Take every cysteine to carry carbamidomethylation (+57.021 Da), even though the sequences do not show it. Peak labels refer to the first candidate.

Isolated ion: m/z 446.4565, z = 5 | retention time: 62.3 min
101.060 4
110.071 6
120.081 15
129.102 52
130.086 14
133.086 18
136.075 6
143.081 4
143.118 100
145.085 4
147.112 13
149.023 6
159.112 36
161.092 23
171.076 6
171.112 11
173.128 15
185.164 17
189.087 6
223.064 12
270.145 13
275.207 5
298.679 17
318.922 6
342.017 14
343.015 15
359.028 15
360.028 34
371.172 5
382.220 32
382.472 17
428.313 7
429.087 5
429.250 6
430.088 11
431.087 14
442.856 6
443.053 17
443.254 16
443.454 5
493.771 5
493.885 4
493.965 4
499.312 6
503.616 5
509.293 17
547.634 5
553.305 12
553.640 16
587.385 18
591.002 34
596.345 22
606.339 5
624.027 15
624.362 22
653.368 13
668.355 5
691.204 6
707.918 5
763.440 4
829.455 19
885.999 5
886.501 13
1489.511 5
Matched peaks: 147.112 (y1), 275.207 (y2), 587.385 (y5), 707.918 (y12++), 829.455 (y14++), 553.305 (y14+++), 885.999 (y15++), 591.002 (y15+++), 624.027 (y16+++), 171.112 (b2), 129.102 (y1-H2O), 130.086 (y1-NH3), 668.355 (b7-H2O), 143.118 (a2), 442.856 (prec-H2O^5), 443.053 (prec-NH3^5), 443.254 (prec-NH3^5 13C), 443.454 (prec-NH3^5 13C2), 553.640 (y14+++ 13C), 624.362 (y16+++ 13C)
Call: GLTSVIN[Deamidated]QKLKDDEVAQLKK
Confidence: more likely than not
Other contenders: GLTSVINQ[Deamidated]KLKDDEVAQLKK [less likely]
Localization is not certain.
Taxon: Homo sapiens

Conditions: The sample under study is from Homo sapiens. Conditions of this sample: clinical group: acute myeloid leukemia; method: Q Exactive LC-MS/MS. Enzyme used for proteolysis: trypsin. Dissociation method: HCD.